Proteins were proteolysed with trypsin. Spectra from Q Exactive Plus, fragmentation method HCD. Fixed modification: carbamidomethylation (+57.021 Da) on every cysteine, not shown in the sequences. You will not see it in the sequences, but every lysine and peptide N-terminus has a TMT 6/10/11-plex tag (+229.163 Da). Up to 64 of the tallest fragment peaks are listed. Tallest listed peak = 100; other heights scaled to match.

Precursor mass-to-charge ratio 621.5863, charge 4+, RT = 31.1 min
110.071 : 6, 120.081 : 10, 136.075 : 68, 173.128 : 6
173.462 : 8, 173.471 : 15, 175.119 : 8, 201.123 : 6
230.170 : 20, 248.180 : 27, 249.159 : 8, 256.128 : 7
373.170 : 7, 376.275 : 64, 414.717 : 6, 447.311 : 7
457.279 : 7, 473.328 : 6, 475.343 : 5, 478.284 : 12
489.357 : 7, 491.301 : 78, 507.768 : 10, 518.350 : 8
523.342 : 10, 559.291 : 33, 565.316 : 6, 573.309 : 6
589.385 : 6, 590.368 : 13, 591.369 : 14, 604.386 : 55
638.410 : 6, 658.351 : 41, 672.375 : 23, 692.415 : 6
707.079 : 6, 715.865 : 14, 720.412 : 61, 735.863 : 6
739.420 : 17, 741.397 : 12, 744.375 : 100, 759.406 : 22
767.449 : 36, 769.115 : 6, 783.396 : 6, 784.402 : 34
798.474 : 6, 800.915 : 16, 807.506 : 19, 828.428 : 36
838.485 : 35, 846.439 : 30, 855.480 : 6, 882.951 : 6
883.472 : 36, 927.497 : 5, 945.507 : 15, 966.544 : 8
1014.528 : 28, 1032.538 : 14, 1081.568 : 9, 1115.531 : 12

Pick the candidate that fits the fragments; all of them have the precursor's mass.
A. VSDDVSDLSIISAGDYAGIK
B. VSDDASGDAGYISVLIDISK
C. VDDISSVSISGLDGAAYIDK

C

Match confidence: near certain, 99%
Marked peaks: 136.075 = imm. Y; 173.128 = int(IS-CO); 201.123 = int(IS); 230.170 = tag ion; 373.170 = int(SGLD); 376.275 = y1; 491.301 = y2; 559.291 = b3; 604.386 = y3; 672.375 = b4; 741.397 = b5-H2O; 759.406 = b5; 767.449 = y4; 828.428 = b6-H2O; 838.485 = y5; 846.439 = b6; 927.497 = b7-H2O; 945.507 = b7; 966.544 = y7; 1014.528 = b8-H2O; 1032.538 = b8; 1081.568 = y8